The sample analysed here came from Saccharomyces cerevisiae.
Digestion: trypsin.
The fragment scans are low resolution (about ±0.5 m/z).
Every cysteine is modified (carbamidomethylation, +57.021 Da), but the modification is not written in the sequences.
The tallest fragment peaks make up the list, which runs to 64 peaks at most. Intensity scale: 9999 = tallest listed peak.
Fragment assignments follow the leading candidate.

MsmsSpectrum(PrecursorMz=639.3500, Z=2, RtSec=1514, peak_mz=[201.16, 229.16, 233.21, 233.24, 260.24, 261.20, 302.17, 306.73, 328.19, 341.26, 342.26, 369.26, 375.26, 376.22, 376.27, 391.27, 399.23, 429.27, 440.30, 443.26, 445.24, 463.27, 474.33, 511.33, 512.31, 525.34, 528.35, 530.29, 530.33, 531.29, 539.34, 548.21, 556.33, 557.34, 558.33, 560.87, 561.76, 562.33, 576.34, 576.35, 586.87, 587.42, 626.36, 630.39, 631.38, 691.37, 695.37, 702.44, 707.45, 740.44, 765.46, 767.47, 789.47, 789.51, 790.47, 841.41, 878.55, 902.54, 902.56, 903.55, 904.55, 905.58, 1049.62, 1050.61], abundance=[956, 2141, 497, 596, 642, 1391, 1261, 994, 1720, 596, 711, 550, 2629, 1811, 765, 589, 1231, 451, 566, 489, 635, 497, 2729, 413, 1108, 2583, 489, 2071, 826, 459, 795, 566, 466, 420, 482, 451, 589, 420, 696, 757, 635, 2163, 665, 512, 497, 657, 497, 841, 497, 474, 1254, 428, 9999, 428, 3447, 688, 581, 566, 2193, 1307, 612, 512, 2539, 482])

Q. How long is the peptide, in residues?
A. A total of 11 residues.

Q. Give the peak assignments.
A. y2 +LK 260.24; y3 +D 375.26; y4 +V 474.33; y5 +I 587.42; y6 +D 702.44; y7 +S 789.47; y8 +L 902.56; y9 +F 1049.62; y9++ 525.34; b2 +DI 229.16; b3 +F 376.22; b5 +LS 576.35; b6 +D 691.37; b8 +IV 903.55; b5-H2O 558.33; a2 201.16; precursor-H2O++ 630.39; b8 iso1 904.55; y9 iso1 1050.61

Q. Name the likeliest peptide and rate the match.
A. DIFLSDIVDLK [firm]

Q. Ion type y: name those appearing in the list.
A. y2, y3, y4, y5, y6, y7, y8 and y9.

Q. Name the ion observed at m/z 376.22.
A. The signal at m/z 376.22 is annotated b3: the first 3 residues (DIF), charge 1+.

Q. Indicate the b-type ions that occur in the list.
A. b2, b3, b5, b6 and b8.

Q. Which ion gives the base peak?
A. The peak at m/z 789.47 comes from y7, that is, the last 7 residues (SDIVDLK), charge 1+.